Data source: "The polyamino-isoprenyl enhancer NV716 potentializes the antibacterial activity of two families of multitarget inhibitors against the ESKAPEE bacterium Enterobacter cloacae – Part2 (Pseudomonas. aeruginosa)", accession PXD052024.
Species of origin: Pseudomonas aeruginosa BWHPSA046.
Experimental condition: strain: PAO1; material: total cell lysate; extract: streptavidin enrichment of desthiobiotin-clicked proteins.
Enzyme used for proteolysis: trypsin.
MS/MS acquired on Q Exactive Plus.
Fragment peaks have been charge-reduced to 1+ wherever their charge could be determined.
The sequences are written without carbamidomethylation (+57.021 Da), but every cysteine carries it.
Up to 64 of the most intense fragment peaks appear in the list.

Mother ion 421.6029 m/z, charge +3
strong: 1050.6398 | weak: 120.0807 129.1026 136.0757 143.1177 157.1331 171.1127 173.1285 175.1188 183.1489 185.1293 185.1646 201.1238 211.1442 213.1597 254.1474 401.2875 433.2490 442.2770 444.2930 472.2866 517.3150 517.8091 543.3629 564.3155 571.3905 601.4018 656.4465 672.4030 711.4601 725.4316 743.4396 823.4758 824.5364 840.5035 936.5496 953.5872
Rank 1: LVPLELRPLGR, probability 99%
Modifications: none; Error: -0.1 ppm; Cleavages seen: 6 of 10; Protein: Phosphoenolpyruvate carboxylase (ppc, Q9HXV3); Protein's organism: Pseudomonas aeruginosa; Residues whose order the peaks leave open: L1-V2, L6-R7, P8-G10
Peak identities: 1050.6398 y9, 953.5872 y8, 185.1646 a2, 840.5035 y7, 711.4601 y6, 183.1489 internal-PL-CO, 213.1597 b2, 175.1188 y1, 143.1177 internal-LG-CO, 442.2770 y4, 517.3150 y9-NH3²⁺, 211.1442 internal-PL, 171.1127 internal-LG, 823.4758 y7-NH3